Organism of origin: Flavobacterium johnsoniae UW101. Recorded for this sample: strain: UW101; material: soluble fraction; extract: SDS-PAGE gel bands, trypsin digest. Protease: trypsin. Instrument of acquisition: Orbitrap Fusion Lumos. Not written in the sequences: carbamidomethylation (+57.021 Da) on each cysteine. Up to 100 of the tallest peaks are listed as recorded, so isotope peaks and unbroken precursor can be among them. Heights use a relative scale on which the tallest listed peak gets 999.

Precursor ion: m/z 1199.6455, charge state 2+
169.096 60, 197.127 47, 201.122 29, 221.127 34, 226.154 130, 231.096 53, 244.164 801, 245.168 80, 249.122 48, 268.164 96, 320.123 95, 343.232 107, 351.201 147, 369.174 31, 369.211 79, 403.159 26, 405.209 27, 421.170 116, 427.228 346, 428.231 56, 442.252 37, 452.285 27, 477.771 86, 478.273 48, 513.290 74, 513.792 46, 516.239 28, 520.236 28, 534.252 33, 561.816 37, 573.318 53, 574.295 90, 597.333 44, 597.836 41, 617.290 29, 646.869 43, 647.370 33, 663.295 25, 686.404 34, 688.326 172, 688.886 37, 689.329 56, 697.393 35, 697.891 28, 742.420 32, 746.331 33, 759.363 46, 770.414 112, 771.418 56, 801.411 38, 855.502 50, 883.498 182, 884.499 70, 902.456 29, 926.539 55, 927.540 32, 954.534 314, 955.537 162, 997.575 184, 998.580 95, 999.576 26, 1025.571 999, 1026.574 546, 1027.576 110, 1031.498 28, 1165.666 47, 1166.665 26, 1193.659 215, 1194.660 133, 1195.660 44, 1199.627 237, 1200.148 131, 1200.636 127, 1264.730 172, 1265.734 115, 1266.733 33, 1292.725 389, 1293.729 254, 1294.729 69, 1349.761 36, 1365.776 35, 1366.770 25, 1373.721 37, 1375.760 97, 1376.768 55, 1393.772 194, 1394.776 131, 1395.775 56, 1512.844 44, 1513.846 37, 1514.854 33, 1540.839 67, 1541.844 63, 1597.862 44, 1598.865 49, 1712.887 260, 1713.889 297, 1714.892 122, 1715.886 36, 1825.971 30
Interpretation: not identified
Neutral mass: 2397.276 Da